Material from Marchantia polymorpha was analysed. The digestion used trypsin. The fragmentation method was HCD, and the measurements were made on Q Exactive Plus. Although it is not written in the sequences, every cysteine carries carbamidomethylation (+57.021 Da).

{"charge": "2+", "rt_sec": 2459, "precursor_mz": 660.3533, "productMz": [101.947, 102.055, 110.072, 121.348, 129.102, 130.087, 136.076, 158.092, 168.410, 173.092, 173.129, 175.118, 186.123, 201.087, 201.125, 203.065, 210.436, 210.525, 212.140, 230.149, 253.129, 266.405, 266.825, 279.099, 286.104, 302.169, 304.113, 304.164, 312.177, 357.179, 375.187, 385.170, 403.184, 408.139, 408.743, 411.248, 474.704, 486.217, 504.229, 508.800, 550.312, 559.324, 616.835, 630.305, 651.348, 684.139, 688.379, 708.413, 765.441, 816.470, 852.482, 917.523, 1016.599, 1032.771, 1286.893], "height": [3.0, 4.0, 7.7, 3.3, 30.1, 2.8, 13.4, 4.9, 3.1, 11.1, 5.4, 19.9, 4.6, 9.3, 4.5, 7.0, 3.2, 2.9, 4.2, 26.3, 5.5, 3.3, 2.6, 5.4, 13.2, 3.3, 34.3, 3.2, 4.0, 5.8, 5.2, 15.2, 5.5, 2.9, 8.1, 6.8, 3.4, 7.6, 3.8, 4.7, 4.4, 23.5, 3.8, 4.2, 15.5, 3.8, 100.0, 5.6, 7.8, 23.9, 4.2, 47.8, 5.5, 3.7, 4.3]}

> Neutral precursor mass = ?
Computed: 1318.692 Da. Method: (m/z − 1.00728) × 2.

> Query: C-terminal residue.
Arginine, written R.

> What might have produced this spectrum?
SDTVTKPTALMR [99%]

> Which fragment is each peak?
mz,ion
158.09,y1-NH3
173.09,internal TA
173.13,internal TV-CO
175.12,y1
201.13,internal TV
203.07,b2
212.14,internal TK-H2O
230.15,internal TK
286.10,b3-H2O
302.17,internal TVT
304.11,b3
375.19,a4
385.17,b4-H2O
403.18,b4
408.74,y7 2+
486.22,b5-H2O
504.23,b5
508.80,y9 2+
550.31,y10-H2O 2+
559.32,y10 2+
616.84,y11 2+
651.35,precursor-H2O 2+
688.38,y6
816.47,y7
917.52,y8
1016.60,y9

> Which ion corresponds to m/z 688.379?
Identity of m/z 688.379: y6 - the last 6 residues (PTALMR), charge 1+.

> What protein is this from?
Aromatic amino acid beta-eliminating lyase/threonine aldolase domain-containing protein (AXG93_2145s1740, A0A176W0A1), residues 58 to 69.

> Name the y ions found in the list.
y1, y6, y7, y8, y9, y10 and y11.